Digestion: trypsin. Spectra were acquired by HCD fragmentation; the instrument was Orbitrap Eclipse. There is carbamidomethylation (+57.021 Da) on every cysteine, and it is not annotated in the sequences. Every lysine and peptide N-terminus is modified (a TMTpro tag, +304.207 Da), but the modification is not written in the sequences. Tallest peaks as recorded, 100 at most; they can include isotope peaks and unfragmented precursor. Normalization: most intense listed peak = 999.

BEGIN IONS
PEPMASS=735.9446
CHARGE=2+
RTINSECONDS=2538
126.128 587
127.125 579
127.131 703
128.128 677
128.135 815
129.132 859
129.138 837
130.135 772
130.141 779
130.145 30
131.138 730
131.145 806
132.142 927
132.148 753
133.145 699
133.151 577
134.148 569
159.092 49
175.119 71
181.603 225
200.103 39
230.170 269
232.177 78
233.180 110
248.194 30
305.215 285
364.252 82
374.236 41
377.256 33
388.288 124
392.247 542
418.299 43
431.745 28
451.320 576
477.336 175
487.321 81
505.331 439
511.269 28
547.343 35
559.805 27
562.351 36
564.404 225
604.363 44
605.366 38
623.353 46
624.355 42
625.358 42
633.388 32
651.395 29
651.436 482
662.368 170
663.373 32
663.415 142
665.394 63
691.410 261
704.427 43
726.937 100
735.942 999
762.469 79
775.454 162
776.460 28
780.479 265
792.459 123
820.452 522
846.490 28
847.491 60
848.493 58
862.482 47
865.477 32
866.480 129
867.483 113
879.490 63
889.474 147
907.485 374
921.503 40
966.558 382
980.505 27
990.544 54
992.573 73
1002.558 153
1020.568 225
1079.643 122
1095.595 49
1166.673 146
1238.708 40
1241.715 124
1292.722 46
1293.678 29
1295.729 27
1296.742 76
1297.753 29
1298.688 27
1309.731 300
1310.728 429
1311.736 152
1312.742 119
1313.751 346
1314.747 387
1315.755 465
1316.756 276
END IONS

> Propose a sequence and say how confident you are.
SIWESIK (prob. 99%)

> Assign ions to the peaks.
- prec 2+, 735.94
- reporter, 132.14
- reporter, 129.13
- reporter, 129.14
- reporter, 128.14
- reporter, 131.15
- reporter, 130.14
- reporter, 130.14
- reporter, 132.15
- reporter, 131.14
- reporter, 127.13
- reporter, 133.15
- reporter, 128.13
- reporter, 126.13
- reporter, 127.13
- reporter, 133.15
- y_1, 451.32
- reporter, 134.15
- b_1, 392.25
- b_4, 820.45
- y_3, 651.44
- b_2, 505.33
- y_5, 966.56
- b_5, 907.49
- intact tag, 305.22
- y_4, 780.48
- b_3, 691.41
- b_6, 1020.57
- y_2, 564.40
- a_2, 477.34
- b_6-H2O, 1002.56
- b_5-H2O, 889.47
- a_3, 663.42
- a_4, 792.46
- y_6, 1079.64
- prec-H2O 2+, 726.94
- a_1, 364.25
- b_2-H2O, 487.32
- y_4-H2O, 762.47
- a_6, 992.57
- a_5, 879.49
- imm(W), 159.09
- reporter, 130.15

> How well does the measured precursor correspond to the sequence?
The calculated m/z comes out at 735.9442, for an error of +0.5 ppm.

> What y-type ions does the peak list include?
y1, y2, y3, y4, y5 and y6.

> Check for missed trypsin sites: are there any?
Missed cleavages: none.